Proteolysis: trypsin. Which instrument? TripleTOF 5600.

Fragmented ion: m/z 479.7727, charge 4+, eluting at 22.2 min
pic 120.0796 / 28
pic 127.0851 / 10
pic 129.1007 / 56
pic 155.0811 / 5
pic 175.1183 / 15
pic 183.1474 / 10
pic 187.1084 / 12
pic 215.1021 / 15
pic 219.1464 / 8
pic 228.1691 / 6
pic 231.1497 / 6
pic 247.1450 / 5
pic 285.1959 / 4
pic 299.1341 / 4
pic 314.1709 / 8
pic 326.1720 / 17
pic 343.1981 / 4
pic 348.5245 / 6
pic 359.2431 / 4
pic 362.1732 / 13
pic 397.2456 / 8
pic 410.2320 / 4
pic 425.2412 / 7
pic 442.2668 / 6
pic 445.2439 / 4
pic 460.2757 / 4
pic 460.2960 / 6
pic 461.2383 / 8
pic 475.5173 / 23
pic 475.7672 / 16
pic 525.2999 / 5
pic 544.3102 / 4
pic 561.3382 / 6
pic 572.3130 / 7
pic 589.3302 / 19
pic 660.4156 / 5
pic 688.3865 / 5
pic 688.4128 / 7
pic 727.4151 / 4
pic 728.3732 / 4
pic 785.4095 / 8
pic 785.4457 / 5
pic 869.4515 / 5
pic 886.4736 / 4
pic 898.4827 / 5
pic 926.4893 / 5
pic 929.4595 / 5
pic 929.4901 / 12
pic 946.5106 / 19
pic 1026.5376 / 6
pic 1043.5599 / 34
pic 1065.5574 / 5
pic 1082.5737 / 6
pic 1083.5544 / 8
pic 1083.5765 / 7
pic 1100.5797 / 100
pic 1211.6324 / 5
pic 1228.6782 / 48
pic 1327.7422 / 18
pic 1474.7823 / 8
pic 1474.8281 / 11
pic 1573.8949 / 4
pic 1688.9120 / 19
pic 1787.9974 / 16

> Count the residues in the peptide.
A total of 18 residues.

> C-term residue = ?
R (arginine).

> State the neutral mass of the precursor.
1915.062 Da [(m/z − 1.00728) × 4].

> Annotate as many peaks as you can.
175.12  y1 +R
359.24  y3 +AI
460.30  y4 +T
445.24  y8++
946.51  y9 +G
1043.56  y10 +P
348.52  y10+++
1100.58  y11 +G
1228.68  y12 +K
410.23  y12+++
1474.83  y14 +FV
1573.89  y15 +V
525.30  y15+++
1688.91  y16 +D
1788.00  y17 +V
228.17  b2 +KV
343.20  b3 +D
442.27  b4 +V
589.33  b5 +F
688.41  b6 +V
1327.74  b13
727.42  y6-H2O
929.49  y9-NH3
1026.54  y10-NH3
1082.57  y11-H2O
1083.55  y11-NH3
1211.63  y12-NH3
326.17  b3-NH3
425.24  b4-NH3
572.31  b5-NH3
561.34  a5
475.52  precursor-NH3++++
127.09  internal GP-CO
155.08  internal GP
187.11  internal VD-CO
215.10  internal VD
247.15  internal VF
299.13  internal GPGS
314.17  internal VDV
362.17  internal DVF
461.24  internal VDVF
120.08  imm. F
475.77  precursor-NH3++++ M+1
1083.58  y11-H2O M+1

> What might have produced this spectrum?
KVDVFVKGPGSGRETAIR 0.99

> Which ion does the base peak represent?
The identity of the m/z 1100.5797 peak is y11: the last 11 residues (GPGSGRETAIR), charge 1+.